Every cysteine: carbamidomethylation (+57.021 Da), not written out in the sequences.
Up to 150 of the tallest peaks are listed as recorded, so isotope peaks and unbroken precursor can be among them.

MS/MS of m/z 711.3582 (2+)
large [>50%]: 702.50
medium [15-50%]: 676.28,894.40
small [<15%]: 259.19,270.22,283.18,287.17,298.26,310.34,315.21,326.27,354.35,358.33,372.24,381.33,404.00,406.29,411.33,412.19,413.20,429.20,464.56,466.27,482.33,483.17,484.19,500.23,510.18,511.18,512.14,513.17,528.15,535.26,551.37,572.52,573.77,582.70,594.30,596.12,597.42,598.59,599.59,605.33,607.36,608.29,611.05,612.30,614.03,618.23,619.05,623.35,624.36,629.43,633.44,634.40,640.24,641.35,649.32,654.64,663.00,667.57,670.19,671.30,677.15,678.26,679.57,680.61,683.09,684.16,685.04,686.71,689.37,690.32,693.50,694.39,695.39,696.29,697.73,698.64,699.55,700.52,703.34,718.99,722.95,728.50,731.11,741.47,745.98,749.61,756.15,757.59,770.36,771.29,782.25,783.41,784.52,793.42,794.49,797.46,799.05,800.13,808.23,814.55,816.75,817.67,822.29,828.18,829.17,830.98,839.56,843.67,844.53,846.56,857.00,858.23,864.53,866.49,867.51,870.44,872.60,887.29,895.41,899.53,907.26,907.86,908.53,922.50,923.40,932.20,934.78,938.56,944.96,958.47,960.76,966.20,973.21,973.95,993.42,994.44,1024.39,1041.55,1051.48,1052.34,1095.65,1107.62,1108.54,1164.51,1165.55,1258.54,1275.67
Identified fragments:
510.18	y(4)
623.35	y(5)
694.39	y(6)
793.42	y(7)
922.50	y(8)
1051.48	y(9)
605.33	y(5)-H2O
676.28	y(6)-H2O
483.17	b(4)-NH3
612.30	b(5)-NH3
782.25	b(7)-NH3
894.40	b(8)-H2O
702.50	prec-H2O++
484.19	b(4)-NH3 13C
624.36	y(5) 13C
677.15	y(6)-H2O 13C
695.39	y(6) 13C
783.41	b(7)-NH3 13C
794.49	y(7) 13C
923.40	y(8) 13C
1052.34	y(9) 13C
Suggested sequence: QEIEEVAIEAYK
Estimated confidence: very high
Mods: none; Monoisotopic mass: 1420.7086 Da; Error: -4.7 ppm; Intensity explained: 64%; Cleavages seen: 6 of 11; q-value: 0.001; Measured neutral mass: 1420.702 Da

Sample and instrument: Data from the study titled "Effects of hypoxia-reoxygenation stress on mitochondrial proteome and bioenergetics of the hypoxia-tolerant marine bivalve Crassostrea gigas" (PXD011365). The sample material stems from Magallana gigas. Recorded for this sample: material: gill mitochondria; extract: phosphoprotein-enriched mitochondrial proteins. The digest was prepared with trypsin. Fragment masses are of low resolution, good to about 0.5 m/z.